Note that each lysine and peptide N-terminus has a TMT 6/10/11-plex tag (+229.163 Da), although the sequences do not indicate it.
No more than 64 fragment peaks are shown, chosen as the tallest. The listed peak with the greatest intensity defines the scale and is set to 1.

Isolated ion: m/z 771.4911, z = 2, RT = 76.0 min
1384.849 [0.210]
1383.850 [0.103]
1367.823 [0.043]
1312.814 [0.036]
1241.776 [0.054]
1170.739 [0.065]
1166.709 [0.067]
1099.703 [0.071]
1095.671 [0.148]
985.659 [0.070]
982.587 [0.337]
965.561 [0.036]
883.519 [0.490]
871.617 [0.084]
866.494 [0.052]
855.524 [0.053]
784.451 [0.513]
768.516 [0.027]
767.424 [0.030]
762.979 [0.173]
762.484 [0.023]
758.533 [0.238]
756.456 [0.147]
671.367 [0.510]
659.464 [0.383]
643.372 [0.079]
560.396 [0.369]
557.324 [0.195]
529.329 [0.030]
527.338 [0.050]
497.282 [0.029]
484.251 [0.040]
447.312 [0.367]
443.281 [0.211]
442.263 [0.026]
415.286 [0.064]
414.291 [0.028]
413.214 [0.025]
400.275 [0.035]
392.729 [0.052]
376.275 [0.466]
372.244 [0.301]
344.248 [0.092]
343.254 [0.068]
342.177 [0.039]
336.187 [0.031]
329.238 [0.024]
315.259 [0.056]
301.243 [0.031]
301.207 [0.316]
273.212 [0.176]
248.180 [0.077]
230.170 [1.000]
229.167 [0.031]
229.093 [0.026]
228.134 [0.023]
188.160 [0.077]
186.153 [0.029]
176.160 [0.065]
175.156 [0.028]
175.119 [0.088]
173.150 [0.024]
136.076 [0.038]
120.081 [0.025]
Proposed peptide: AAANNLVVLAK, confident
Mods: only the fixed ones
Explained intensity: 84%
Protein match: SD10334p (unc-45, Q960B1)
Residues: 164-174
Observed mass: 1540.968 Da
Peak labels: 228.134 int. NL, 229.093 int. NN, 230.170 intact tag, 273.212 a1, 301.207 b1, 342.177 int. NNL, 344.248 a2, 372.244 b2, 376.275 y1, 413.214 int. ANNL, 415.286 a3, 443.281 b3, 447.312 y2, 529.329 a4, 557.324 b4, 560.396 y3, 643.372 a5, 659.464 y4, 671.367 b5, 756.456 a6, 758.533 y5, 762.484 parent-H2O^2+, 762.979 parent-NH3^2+, 767.424 b6-NH3, 784.451 b6, 855.524 a7, 866.494 b7-NH3, 871.617 y6, 883.519 b7, 965.561 b8-NH3, 982.587 b8, 985.659 y7, 1095.671 b9, 1099.703 y8, 1166.709 b10, 1170.739 y9, 1241.776 y10

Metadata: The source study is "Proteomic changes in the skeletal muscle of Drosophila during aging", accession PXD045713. Species of origin: Drosophila melanogaster. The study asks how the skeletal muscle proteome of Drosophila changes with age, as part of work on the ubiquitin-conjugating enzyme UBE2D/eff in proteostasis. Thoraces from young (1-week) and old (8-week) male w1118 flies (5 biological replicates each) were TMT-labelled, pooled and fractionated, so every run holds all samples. Experimental condition: run type: fraction series; strain: w1118; material: thorax (skeletal muscle), male; mixed conditions: age 1 week and 8 weeks; fraction: 6. The protease used was trypsin. Instrument and fragmentation method: Orbitrap Fusion, HCD.